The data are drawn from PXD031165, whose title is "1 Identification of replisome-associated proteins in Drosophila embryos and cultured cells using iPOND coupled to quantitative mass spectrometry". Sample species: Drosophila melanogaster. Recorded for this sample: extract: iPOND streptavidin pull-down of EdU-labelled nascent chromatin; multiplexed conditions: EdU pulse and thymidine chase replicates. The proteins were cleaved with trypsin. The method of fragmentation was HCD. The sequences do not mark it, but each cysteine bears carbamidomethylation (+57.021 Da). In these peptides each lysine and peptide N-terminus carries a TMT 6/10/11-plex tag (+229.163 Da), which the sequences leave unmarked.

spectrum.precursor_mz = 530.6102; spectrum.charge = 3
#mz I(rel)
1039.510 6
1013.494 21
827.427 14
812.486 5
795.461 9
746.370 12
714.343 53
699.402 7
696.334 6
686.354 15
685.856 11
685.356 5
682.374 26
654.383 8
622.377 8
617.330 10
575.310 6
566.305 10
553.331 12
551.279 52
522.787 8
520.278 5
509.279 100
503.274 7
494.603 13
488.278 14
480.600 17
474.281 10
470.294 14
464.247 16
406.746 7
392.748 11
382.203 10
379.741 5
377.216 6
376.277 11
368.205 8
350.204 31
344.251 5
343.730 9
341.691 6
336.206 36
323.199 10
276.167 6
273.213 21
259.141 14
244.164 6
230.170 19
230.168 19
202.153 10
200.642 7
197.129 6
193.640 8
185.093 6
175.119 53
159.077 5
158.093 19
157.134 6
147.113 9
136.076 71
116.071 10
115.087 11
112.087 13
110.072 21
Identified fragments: 175.119 is y1 +R, 276.167 is y2 +T, 377.216 is y3 +T, 464.247 is y4 +S, 551.279 is y5 +S, 714.343 is y6 +Y, 827.427 is y7 +I, 193.640 is b1++ +R, 244.164 is b2++ +T, 382.203 is b4++ +M(+15.99)E, 520.278 is b6++ +IY, 158.093 is y1-NH3, 259.141 is y2-NH3, 696.334 is y6-H2O, 1039.510 is y9-CH4SO, 470.294 is b2-NH3, 617.330 is b3-NH3, 699.402 is b4-CH4SO, 746.370 is b4-NH3, 812.486 is b5-CH4SO, 509.279 is parent-CH4SO+++, 112.087 is imm R-NH3, 136.076 is imm Y, 230.170 is cleaved tag
Best hit: RTM(+15.99)EIYSSTTR
Conf.: confident, 99%
Theoretical neutral mass: 1588.8082 Da
Error: +0.4 ppm
Cleavages seen: 9 of 10
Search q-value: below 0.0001
Protein: Replication factor C subunit 2 (RfC4, P53034)
Taxon: Drosophila melanogaster